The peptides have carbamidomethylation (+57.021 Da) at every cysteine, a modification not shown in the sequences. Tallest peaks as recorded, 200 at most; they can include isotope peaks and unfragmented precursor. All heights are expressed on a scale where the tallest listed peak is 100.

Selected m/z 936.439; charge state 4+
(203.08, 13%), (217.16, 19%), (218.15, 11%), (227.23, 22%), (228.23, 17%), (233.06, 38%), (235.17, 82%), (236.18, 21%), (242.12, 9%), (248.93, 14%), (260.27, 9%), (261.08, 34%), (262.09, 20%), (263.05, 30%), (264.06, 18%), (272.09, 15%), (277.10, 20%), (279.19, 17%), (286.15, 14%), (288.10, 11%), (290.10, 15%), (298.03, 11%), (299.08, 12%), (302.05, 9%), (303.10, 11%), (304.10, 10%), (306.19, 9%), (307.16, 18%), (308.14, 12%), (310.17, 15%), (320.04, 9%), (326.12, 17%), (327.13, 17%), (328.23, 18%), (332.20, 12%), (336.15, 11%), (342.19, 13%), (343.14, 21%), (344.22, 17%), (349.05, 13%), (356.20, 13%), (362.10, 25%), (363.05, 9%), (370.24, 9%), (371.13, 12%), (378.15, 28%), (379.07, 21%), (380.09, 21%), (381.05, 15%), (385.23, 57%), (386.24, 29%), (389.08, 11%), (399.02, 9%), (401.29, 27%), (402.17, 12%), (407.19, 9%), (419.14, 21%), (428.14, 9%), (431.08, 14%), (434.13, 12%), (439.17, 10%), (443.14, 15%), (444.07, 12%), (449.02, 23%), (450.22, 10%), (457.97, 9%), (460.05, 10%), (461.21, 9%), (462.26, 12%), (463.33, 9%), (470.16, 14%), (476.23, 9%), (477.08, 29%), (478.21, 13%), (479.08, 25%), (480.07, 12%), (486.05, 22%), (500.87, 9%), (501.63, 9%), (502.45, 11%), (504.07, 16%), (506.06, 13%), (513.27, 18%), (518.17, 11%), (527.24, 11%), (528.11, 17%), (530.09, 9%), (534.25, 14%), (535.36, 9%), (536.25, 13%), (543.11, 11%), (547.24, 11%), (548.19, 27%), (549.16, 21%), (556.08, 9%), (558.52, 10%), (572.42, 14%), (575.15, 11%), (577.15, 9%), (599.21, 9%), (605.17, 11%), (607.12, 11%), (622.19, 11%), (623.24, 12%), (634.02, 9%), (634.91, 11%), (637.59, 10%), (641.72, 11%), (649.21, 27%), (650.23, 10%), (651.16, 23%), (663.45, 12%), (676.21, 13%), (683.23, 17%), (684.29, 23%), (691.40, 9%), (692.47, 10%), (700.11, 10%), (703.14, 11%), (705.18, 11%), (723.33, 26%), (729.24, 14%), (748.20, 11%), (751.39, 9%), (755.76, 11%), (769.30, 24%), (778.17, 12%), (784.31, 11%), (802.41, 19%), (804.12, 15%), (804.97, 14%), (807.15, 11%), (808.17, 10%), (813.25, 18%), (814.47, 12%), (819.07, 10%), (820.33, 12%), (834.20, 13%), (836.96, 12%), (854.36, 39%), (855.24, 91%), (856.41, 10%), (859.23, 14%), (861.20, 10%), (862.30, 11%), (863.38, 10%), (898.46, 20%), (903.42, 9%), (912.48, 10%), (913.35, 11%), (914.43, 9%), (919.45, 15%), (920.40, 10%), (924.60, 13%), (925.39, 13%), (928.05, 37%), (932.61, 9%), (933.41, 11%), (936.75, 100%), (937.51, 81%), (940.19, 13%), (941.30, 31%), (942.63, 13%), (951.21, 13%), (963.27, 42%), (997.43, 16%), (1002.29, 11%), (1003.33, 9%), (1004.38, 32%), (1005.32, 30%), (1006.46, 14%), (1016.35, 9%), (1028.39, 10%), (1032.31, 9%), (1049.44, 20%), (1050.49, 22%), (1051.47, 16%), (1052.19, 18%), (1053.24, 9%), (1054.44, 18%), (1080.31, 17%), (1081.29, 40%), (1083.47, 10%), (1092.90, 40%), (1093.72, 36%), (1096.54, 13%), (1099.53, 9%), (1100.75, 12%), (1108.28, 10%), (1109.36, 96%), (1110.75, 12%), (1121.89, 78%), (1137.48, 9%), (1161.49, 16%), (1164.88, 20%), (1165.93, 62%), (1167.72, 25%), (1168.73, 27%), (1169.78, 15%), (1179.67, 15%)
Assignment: FNHEFEFEYGLIGGAAIDEHHN[+0.9840]PLPEETVAACK - possible; alternatively FNHEFEFEYGLIGGAAIDEHHNPLPEETVAACK as its M+1 isotope - unlikely
From protein: 3-isopropylmalate dehydrogenase (leuB, P05645); Position in protein: 32-64; Neutral mass: 3741.727 Da
Ions assigned under the best match: 307.16 y(2), 378.15 y(3), 548.19 y(5), 649.21 y(6), 650.23 y(6) iso1, 924.60 y(16)++, 1004.38 y(9), 1052.19 y(19)++, 1109.36 y(21)++, 1165.93 y(22)++

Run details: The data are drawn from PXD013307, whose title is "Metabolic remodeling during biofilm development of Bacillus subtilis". The material is from Bacillus subtilis subsp. subtilis NCIB 3610 = ATCC 6051 = DSM 10. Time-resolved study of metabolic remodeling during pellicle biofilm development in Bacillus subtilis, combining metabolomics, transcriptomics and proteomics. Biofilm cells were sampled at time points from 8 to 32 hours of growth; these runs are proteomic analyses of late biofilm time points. Recorded for this sample: strain: NCIB 3610; material: pellicle biofilm cells; time: 32 h. Digestion protease: trypsin. MS2 fragmentation method: HCD. Expect fragment mass errors of up to 0.5 m/z.